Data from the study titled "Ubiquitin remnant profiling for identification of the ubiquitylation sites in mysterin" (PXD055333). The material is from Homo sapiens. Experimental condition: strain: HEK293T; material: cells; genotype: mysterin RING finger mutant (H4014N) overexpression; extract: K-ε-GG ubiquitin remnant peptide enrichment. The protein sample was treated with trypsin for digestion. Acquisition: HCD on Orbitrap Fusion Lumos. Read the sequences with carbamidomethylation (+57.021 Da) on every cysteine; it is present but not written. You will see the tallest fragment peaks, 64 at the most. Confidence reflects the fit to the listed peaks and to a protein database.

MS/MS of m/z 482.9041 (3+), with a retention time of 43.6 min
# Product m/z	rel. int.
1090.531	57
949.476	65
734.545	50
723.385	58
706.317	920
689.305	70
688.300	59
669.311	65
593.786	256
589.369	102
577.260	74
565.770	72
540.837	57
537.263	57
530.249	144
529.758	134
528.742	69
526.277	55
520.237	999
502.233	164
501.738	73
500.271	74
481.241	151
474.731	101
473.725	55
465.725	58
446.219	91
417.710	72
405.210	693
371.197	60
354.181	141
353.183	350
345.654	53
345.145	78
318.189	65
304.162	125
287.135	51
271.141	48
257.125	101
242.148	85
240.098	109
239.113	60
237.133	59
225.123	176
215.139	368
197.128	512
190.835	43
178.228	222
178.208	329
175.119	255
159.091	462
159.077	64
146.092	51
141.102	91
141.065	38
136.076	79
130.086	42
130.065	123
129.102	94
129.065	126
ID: EIQQK[GG]WDTER
Probability correct: 99%
Modified residues: a diglycine remnant of ubiquitin on K5; Molecular formula: C61H95N19O22; Theoretical neutral mass: 1445.6899 Da; Precursor error: +0.4 ppm; Intensity explained: 61%; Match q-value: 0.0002; From protein: Leucine--tRNA ligase, cytoplasmic (LARS1, Q9P2J5); Position in protein: 19-28; Taxon: Homo sapiens; Stretches of unproven order: E1-Q3
Identified fragments:
159.091	immonium W
175.119	y1
215.139	a2
225.123	b2-H2O
242.148	internal-IQ
257.125	internal-QQ
287.135	y2-NH3
304.162	y2
345.145	y5-NH3²⁺
353.183	b3-H2O
371.197	b3
405.210	y3
465.725	y6-H2O²⁺
474.731	y6²⁺
481.241	b4-H2O
520.237	y4
529.758	y7-H2O²⁺
530.249	y7-NH3²⁺
593.786	y8-H2O²⁺
688.300	y5-H2O
706.317	y5
723.385	b5-H2O